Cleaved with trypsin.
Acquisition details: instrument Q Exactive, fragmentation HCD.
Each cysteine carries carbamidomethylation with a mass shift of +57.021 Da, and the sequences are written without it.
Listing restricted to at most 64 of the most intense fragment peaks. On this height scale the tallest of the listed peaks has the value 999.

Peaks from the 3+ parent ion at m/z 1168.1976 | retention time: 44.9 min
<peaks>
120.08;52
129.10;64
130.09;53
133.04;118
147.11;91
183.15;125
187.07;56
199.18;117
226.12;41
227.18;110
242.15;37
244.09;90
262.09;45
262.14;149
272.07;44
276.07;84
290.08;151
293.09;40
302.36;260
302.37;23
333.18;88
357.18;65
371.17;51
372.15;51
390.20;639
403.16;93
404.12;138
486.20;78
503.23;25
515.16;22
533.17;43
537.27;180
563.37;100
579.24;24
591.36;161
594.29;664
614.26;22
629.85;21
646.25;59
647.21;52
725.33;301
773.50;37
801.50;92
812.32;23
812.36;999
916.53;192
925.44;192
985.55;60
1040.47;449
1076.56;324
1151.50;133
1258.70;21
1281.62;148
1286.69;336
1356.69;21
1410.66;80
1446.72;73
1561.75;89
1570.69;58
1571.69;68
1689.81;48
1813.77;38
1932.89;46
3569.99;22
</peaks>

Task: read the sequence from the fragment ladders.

The precursor at m/z 1168.1976 with charge 3+ has a neutral mass of 3501.571 Da.

y ions: C-terminus first, starting mass water plus a proton (19.018):
y1 147.11: +128.09 = K
y2 262.14: +115.03 = D
y3 333.18: +71.04 = A
y4 390.20: +57.02 = G
y5 537.27: +147.07 = F
y6 594.29: +57.02 = G
y7 725.33: +131.04 = M
y8 812.36: +87.03 = S
y9 925.44: +113.08 = L/I
y10 1040.47: +115.03 = D
y12 1281.62: +241.15 = a gap (could be L/I + Q, in either order)
y13 1410.66: +129.04 = E
y14 1570.69: +160.03 = C(+57.02)
y ion 1813.77: +243.08 = a gap (could be D + Q, or E + N, in either order)
The gap from the last y ion to the whole peptide (MH+) is 1688.81, which corresponds to a gap (residues unknown)

The b series is read from the N-terminus and starts from a proton (1.007):
b2 227.18: +226.17 = a mass that would fit L/I + L/I
b ion 591.36: +364.18 = a gap (residues unknown)
b ion 801.50: +210.14 = a gap (could be L/I + P, in either order)
b ion 916.53: +115.03 = D
b ion 1076.56: +160.03 = C(+57.02)
b ion 1286.69: +210.13 = a gap (could be L/I + P, in either order)
b ion 1446.72: +160.03 = C(+57.02)
b ion 1561.75: +115.03 = D
b ion 1689.81: +128.06 = Q
b ion 1932.89: +243.08 = a gap (could be D + Q, or E + N, in either order)

Sequence with mass gaps: [226.17 Da][364.18 Da][210.14 Da]DC[210.13 Da]CDQ[243.08 Da]CE[241.15 Da]DLSMGFGADK. L is written for L/I.

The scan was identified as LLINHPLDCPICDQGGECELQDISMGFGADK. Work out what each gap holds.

LL accounts for the 226.17 gap (calc. 226.168).
INH accounts for the 364.18 gap (calc. 364.186).
PL accounts for the 210.14 gap (calc. 210.137).
PI accounts for the 210.13 gap (calc. 210.137).
GGE accounts for the 243.08 gap (calc. 243.086).
LQ accounts for the 241.15 gap (calc. 241.143).
Its calculated mass is 3501.567 Da, and the precursor gives 3501.571.

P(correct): 99%
Peaks accounted for: 147.11 y1; 262.14 y2; 333.18 y3; 390.20 y4; 537.27 y5; 594.29 y6; 725.33 y7; 812.36 y8; 925.44 y9; 1040.47 y10; 1281.62 y12; 1410.66 y13; 1570.69 y14; 1813.77 y17; 227.18 b2; 591.36 b5; 801.50 b7; 916.53 b8; 1076.56 b9; 1286.69 b11; 1446.72 b12; 1561.75 b13; 1689.81 b14; 1932.89 b17; 129.10 y1-H2O; 130.09 y1-NH3; 1151.50 y11-NH3; 199.18 a2; 563.37 a5; 773.50 a7; 1258.70 a11; 187.07 internal-GE; 242.15 internal-LQ; 244.09 internal-DQ; 262.09 internal-EC-CO; 272.07 internal-EC-H2O; 276.07 internal-DC; 290.08 internal-EC; 357.18 internal-LQD; 371.17 internal-CPI; 372.15 internal-QGGE; 403.16 internal-CEL; 404.12 internal-CDQ; 486.20 internal-PLDC; 614.26 internal-PICDQ; 120.08 immonium F; 133.04 immonium C(cam); 1571.69 y14 isotope